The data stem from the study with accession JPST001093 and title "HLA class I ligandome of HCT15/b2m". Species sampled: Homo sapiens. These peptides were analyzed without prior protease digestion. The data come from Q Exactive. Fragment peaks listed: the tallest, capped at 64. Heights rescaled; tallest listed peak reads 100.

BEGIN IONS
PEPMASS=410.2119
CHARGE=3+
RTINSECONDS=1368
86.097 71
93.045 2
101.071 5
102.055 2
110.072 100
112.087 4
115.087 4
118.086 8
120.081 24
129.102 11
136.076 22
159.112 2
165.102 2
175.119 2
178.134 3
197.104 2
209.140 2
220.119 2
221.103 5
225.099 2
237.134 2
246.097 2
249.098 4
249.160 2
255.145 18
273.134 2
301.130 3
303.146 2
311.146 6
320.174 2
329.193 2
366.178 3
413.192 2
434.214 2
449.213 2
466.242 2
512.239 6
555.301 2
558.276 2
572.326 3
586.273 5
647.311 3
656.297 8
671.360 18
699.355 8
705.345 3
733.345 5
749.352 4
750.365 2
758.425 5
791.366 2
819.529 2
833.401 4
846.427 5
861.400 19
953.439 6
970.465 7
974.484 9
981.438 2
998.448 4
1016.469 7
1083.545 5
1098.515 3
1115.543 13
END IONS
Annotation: 118.086 y1 +V | 255.145 y2 +H | 1115.543 y8 | 558.276 y8++ | 699.355 b5 | 846.427 b6 +F | 974.484 b7 +Q | 237.134 y2-H2O | 366.178 y3-NH3 | 1098.515 y8-NH3 | 249.160 a2 | 671.360 a5 | 320.174 int YR | 413.192 int HFQ | 449.213 int YRE | 586.273 int YREH | 86.097 imm L/I | 101.071 imm Q | 102.055 imm E | 110.072 imm H | 112.087 imm R-NH3 | 120.081 imm F | 136.076 imm Y
Ranked matches: {"IYREHFQHV": "99%"}
PTMs: none
Formula: C57H81N17O14
Share of listed intensity explained: 67%
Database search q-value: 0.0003
Source protein: Activity-dependent neuroprotector homeobox protein (ADNP, Q9H2P0)
Protein positions: 184-192
Species: Homo sapiens
Neutral mass: 1227.614 Da